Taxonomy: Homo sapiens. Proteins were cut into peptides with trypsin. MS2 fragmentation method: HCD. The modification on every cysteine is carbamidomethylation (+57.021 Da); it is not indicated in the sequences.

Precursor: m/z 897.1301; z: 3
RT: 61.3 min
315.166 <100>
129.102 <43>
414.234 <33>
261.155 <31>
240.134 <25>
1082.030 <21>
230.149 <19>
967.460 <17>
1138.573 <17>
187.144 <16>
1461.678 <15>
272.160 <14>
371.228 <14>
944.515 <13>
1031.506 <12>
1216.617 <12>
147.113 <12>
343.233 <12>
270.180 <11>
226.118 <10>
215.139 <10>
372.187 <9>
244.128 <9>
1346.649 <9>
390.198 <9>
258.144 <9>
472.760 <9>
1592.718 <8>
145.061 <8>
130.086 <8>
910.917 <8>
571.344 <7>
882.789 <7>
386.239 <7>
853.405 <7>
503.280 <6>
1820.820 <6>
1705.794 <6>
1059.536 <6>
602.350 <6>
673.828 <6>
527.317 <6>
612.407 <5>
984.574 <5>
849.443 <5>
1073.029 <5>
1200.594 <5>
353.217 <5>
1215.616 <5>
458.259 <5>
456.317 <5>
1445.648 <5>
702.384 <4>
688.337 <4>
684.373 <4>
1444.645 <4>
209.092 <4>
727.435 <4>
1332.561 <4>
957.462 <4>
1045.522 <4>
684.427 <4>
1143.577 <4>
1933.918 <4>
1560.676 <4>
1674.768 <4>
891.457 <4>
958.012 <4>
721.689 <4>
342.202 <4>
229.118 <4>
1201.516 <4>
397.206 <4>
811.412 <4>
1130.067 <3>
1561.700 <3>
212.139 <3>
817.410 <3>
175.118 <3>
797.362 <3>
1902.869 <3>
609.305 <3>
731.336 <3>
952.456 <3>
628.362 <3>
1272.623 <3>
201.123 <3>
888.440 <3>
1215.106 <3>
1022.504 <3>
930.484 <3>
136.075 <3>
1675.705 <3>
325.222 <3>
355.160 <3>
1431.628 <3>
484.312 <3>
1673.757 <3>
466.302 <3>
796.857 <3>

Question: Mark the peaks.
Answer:
y1 147.113
y2 261.155
y3 390.198
y4 503.280
y5 602.350
y8 944.515
y8++ 472.760
y9 1059.536
y11++ 609.305
y12 1346.649
y12++ 673.828
y13 1461.678
y13++ 731.336
y14 1592.718
y14++ 796.857
y15 1705.794
y15++ 853.405
y16 1820.820
y16++ 910.917
y17 1933.918
y17++ 967.460
y18++ 1031.506
y19++ 1082.030
y20++ 1138.573
y22++ 1216.617
y22+++ 811.412
b1 145.061
b2 258.144
b3 315.166
b4 414.234
b5 527.317
b6 628.362
b9 984.574
b22++ 1215.106
y1-H2O 129.102
y1-NH3 130.086
y2-NH3 244.128
y3-H2O 372.187
y13-NH3 1444.645
y18-H2O++ 1022.504
y19-H2O++ 1073.029
y20-NH3++ 1130.067
b2-H2O 240.134
a2 230.149
a4 386.239
p-NH3+++ 891.457
internal-IT-CO 187.144
internal-LD-CO 201.123
internal-IT 215.139
internal-LD 229.118
internal-IGV 270.180
internal-ITK-H2O 325.222
internal-LDL 342.202
internal-ITK 343.233
internal-GVIT 371.228
internal-ITKL 456.317
internal-TKLD 458.259
y14++ M+1 797.362
b22++ M+1 1215.616
y13-NH3 M+1 1445.648

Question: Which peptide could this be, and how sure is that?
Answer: [Carbamyl]-TIGVITKLDLMDEGTDARDVLENK
Conf.: 99%